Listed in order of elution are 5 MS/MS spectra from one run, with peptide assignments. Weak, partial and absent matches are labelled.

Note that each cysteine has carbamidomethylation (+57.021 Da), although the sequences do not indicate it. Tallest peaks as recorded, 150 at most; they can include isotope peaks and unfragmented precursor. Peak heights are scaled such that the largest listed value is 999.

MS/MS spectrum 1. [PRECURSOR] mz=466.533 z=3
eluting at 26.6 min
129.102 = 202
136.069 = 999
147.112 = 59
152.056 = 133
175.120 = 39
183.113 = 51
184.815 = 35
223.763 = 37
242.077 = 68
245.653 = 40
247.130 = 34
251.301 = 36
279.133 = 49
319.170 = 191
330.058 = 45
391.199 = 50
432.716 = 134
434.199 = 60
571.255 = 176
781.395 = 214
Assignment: YGSQT(+79.97)PLHDGSR
Match probability: 0.85
Next best: YGS(+79.97)QTPLHDGSR - 0.05
Too few site-determining ions to place the modification firmly.
PTMs: phosphorylation on T5 | Monoisotopic mass: 1396.5773 Da | Explained intensity: 33% | Source protein: Transcription elongation factor SPT5 (SUPT5H, O00267) | Protein positions: 802-813 | Observed mass: 1396.577 Da | Cleavage: one end was not made by the enzyme
Fragment matches for the first candidate:
781.395	y7
319.170	y3
571.255	y5
432.716	y8-H3PO4++
434.199	y4
391.199	y7++
175.120	y1

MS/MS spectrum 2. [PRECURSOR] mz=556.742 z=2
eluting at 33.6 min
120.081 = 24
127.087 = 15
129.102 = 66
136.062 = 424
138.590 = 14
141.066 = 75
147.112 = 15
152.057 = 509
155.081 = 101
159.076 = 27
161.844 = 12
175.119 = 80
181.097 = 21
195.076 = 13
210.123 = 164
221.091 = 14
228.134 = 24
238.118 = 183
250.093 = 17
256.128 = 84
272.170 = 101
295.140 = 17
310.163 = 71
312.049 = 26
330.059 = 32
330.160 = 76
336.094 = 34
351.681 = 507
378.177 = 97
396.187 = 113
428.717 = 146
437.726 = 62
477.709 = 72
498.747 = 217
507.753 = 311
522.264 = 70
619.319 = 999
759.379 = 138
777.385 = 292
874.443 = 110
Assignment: GT(+79.97)PGTPSYPR
Match probability: 0.85
Next best: GTPGT(+79.97)PSYPR - 0.15
Too few site-determining ions to place the modification firmly.
PTMs: phosphorylation on T2 | Monoisotopic mass: 1111.4699 Da | Explained intensity: 66% | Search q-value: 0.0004 | Source protein: Microtubule-associated protein 2 (MAP2, P11137) | Protein positions: 1615-1624 | Observed mass: 1111.469 Da | Cleavage: one end was not made by the enzyme
Fragment matches for the first candidate:
619.319	y5
351.681	y6-H2O++
507.753	prec-H3PO4++
777.385	y7
238.118	b3-H3PO4
428.717	y8-H2O++
759.379	y7-H2O
396.187	b5-H3PO4
874.443	y8
272.170	y2
155.081	PG internal
256.128	PGT internal
175.119	y1
141.066	b2-H3PO4
310.163	y5++
522.264	y4
437.726	y8++
336.094	b3
159.076	GT internal
295.140	b4-H3PO4
127.087	PG-CO internal

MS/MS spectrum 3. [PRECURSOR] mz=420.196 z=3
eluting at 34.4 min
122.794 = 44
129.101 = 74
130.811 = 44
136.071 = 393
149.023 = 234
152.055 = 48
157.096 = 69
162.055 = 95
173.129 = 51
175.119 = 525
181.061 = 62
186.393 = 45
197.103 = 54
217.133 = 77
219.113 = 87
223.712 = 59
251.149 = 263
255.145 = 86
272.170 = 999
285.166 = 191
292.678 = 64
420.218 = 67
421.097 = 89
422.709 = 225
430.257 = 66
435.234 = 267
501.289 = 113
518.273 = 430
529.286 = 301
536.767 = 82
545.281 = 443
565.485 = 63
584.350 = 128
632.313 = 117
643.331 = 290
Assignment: AGRPFNT(+79.97)YPR
Match probability: 0.99
PTMs: phosphorylation on T7 | Monoisotopic mass: 1257.5656 Da | Explained intensity: 60% | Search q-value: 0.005 | Source protein: Serine/threonine-protein kinase PAK 4 (PAK4, O96013) | Protein positions: 201-210 | Observed mass: 1257.566 Da | Cleavage: one end was not made by the enzyme
Fragment matches:
272.170	y2
175.119	y1
545.281	y9-H3PO4++
518.273	y4-H3PO4
529.286	b5
643.331	b6
435.234	y3
285.166	b3
632.313	y5-H3PO4
501.289	a5
255.145	y2-NH3

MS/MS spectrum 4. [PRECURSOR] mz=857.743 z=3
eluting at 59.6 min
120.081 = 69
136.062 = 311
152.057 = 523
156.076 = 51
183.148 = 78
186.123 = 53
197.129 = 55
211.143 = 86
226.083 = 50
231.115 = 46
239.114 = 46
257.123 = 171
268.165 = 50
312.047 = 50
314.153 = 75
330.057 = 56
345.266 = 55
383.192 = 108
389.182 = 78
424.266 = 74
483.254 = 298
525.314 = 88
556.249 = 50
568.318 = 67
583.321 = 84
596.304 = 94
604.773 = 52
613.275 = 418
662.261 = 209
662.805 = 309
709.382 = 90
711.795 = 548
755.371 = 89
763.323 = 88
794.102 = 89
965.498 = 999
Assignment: RGPLTS(+79.97)GSDEENVALPLGDNVLTH
Match probability: 0.45
Next best: RGPLTSGS(+79.97)DEENVALPLGDNVLTH - 0.40; other - 0.15
Too few site-determining ions to place the modification firmly.
Source protein: Cytoplasmic dynein 1 light intermediate chain 2 (DYNC1LI2, O43237) | Protein positions: 198-221 | Observed mass: 2570.207 Da
Fragment matches for the first candidate:
965.498	y9
711.795	b13++
613.275	b12-H3PO4++
662.805	b13-H3PO4++
483.254	y9++
662.261	b12++
257.123	y2
383.192	PLGD internal
596.304	PLGDNV internal
755.371	y7
525.314	b5
211.143	PL internal
583.321	y5
183.148	PL-CO internal
424.266	b4
156.076	y1
556.249	b11-H3PO4++
268.165	GPL internal
239.114	y2-H2O

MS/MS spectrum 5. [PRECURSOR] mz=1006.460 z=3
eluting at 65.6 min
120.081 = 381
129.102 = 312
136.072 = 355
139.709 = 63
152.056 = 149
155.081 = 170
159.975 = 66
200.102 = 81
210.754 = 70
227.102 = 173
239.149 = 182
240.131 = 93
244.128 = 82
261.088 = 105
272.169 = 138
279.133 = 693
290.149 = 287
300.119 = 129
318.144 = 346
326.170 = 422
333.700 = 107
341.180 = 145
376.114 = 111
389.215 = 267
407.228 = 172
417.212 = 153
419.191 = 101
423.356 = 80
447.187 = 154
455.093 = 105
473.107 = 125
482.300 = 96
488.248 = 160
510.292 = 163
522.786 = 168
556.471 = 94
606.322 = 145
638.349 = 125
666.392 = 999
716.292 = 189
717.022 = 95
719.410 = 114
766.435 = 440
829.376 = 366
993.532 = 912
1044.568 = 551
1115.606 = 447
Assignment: MEDPGSVLSTACGT(+79.97)PGYVAPEVLAQKPY
Match probability: 0.65
Next best: MEDPGSVLSTACGTPGY(+79.97)VAPEVLAQKPY - 0.10; MEDPGSVLS(+79.97)TACGTPGYVAPEVLAQKPY - 0.05; other - 0.20
Too few site-determining ions to place the modification firmly.
Source protein: Calcium/calmodulin-dependent protein kinase type 1 (CAMK1, Q14012) | Protein positions: 168-195 | Observed mass: 3016.358 Da
Fragment matches for the first candidate:
279.133	y2
1044.568	y9
1115.606	y10
326.170	PEV internal
829.376	b8
318.144	PGY internal
389.215	y3-H2O
716.292	b7
407.228	y3
522.786	y9++
510.292	PEVLA internal
488.248	PGYVA internal
417.212	PGYV internal
606.322	y5
341.180	PGSV internal
638.349	PEVLAQ internal
719.410	y6
376.114	b3
261.088	b2
244.128	GSV internal

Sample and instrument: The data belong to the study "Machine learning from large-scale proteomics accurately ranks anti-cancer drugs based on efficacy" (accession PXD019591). Sample organism: Homo sapiens. Conditions of this sample: material: cancer cell line. Enzyme: trypsin. Instrument for these spectra: Q Exactive Plus.